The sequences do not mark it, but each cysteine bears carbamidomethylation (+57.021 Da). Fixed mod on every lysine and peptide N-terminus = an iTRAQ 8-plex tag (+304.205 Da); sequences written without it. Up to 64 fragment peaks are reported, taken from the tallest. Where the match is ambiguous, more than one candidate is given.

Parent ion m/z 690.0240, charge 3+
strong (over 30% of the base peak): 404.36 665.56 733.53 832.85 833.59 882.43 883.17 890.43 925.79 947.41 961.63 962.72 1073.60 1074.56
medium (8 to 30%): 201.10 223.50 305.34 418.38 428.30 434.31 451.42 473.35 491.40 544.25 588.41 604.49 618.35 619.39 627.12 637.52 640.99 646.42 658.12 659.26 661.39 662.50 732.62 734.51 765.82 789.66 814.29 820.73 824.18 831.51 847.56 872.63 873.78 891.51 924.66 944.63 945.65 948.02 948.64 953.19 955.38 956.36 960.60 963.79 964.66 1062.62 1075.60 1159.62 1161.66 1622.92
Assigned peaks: 789.66: y14++, 832.85: y15++, 404.36: b1+, 491.40: b2+, 604.49: b3+, 733.53: b4+, 820.73: b5+, 1062.62: b7+, 1161.66: b8+, 1622.92: b13+, 890.43: b14++, 947.41: b15++, 428.30: y3-H2O+, 544.25: y4-NH3+, 824.18: y15-H2O++, 473.35: b2-H2O+, 734.51: b4+ M+1
Peptide call: VSLESQNVGTSTDRDR 0.99
Theoretical neutral mass: 2067.0499 Da
Mass error: +0.1 ppm
Share of listed intensity explained: 27%
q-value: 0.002
Source protein: Ras and Rab interactor 3 (Rin3, A0A0G2K0G9)
Location: 391-406
Order not shown by the fragments: Q6-N7, G9-D13

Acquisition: The sample was prepared from Rattus rattus. Sample conditions: material: INS-1E insulinoma cells; strain: INS-1E. Digestion was done with trypsin. Spectra were recorded on LTQ Orbitrap Velos using CID fragmentation. The fragment scans are low resolution (about ±0.5 m/z).